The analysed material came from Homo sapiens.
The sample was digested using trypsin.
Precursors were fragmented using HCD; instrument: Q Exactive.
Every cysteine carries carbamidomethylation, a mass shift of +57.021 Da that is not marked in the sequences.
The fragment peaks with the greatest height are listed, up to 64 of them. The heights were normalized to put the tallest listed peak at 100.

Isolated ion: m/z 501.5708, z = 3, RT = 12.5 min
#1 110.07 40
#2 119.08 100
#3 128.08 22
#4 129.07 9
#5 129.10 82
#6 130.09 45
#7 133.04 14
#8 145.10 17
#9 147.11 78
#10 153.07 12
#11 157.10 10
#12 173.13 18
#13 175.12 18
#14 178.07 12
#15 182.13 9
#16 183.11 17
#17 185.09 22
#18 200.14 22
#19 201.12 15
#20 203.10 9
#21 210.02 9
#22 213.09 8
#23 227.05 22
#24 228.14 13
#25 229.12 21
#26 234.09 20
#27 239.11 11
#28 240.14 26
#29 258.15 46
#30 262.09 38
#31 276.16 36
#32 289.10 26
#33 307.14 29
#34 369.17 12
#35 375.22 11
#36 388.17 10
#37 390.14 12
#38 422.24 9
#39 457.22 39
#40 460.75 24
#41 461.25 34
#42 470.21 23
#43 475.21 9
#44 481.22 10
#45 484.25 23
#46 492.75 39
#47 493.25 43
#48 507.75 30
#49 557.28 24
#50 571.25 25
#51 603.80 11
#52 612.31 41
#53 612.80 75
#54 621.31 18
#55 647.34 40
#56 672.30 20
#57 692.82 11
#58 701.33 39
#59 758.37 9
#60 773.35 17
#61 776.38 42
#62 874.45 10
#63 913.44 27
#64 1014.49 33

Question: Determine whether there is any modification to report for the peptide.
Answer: Negative.

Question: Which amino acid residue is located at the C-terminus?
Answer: Lysine, written K.

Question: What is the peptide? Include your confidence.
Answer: TCQVTHEGNTVEK (confidence 99%)

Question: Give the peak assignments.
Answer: 147.11 y1+ +K, 276.16 y2+ +E, 375.22 y3+ +V, 647.34 y6+ +GNT, 776.38 y7+ +E, 913.44 y8+ +H, 457.22 y8++, 1014.49 y9+ +T, 507.75 y9++, 557.28 y10++ +V, 621.31 y11++ +Q, 701.33 y12++ +C, 262.09 b2+ +TC, 390.14 b3+ +Q, 129.10 y1-H2O+, 130.09 y1-NH3+, 258.15 y2-H2O+, 758.37 y7-H2O+, 612.31 y11-H2O++, 612.80 y11-NH3++, 692.82 y12-NH3++, 234.09 a2+, 173.13 int. VT-CO, 183.11 int. VT-H2O, 200.14 int. QV-CO, 201.12 int. VT, 228.14 int. QV, 229.12 int. VE, 239.11 int. TH, 289.10 int. CQ, 388.17 int. CQV, 110.07 H immonium, 133.04 C(cam) immonium

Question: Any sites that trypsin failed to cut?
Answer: None present.

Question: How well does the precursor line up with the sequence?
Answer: Since the calculated m/z is 501.5683, the error works out to +5.0 ppm.